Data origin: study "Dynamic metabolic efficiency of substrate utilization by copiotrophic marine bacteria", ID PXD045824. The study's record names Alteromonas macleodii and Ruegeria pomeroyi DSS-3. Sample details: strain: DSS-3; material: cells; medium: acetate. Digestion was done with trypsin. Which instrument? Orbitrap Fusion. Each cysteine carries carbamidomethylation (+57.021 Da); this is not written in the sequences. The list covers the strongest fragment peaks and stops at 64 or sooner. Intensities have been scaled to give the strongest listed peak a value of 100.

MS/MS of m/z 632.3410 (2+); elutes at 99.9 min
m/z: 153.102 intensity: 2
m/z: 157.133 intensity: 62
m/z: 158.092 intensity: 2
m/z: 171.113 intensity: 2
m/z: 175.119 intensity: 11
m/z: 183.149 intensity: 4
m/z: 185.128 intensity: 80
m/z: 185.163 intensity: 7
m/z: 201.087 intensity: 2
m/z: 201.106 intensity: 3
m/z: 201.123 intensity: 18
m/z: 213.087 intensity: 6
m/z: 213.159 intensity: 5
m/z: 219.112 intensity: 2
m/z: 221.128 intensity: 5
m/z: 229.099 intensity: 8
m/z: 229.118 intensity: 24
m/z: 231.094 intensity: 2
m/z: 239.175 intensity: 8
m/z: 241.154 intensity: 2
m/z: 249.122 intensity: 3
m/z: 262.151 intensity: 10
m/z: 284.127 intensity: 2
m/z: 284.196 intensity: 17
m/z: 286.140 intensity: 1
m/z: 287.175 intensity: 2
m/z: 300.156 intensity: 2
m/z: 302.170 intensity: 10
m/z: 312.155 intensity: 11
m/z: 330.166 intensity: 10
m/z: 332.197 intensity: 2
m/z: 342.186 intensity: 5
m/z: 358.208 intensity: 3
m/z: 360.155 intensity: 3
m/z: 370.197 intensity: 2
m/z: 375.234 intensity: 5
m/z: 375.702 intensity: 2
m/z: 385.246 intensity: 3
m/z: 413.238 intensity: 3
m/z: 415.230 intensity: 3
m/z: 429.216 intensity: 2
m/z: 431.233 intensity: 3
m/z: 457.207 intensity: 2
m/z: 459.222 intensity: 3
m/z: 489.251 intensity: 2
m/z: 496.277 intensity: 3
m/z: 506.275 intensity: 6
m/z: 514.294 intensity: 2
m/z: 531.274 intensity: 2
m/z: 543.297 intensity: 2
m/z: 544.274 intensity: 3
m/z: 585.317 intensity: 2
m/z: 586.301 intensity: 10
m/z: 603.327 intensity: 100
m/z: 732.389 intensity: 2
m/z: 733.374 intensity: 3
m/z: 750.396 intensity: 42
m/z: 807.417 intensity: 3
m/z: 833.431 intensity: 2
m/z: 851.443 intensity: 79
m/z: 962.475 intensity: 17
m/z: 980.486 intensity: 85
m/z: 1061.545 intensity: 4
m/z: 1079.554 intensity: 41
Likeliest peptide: ALVETFPMISR, probability 0.99
PTMs: none; Molecular formula: C57H94N14O16S; Precursor error: -1.5 ppm; Intensity explained: 92%; Bonds covered: 9 of 10; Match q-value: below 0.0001; Source protein: Sarcosine oxidase subunit beta (SPO2348, Q5LQY4); Order not fixed by the main ion series: A1-L2
Labelled peaks: 603.327: y5; 980.486: y8; 185.128: b2; 851.443: y7; 157.133: a2; 750.396: y6; 1079.554: y9; 229.118: int(VE); 201.123: int(IS); 284.196: b3; 962.475: y8-H2O; 312.155: int(VET-H2O); 175.119: y1; 262.151: y2; 302.170: y5++; 586.301: y5-NH3; 330.166: int(VET); 229.099: int(PM); 185.163: int(LV-CO); 506.275: y4; 342.186: int(PMI); 213.159: int(LV); 221.128: int(TF-CO); 375.234: y3; 1061.545: y9-H2O; 201.106: int(PM-CO); 733.374: y6-NH3; 249.122: int(TF); 413.238: b4; 385.246: a4; 358.208: y3-NH3; 496.277: b5-H2O; 375.702: y6++; 531.274: y9-H2O++; 833.431: y7-H2O; 732.389: y6-H2O; 429.216: int(PMIS); 158.092: y1-NH3; 585.317: y5-H2O; 489.251: y4-NH3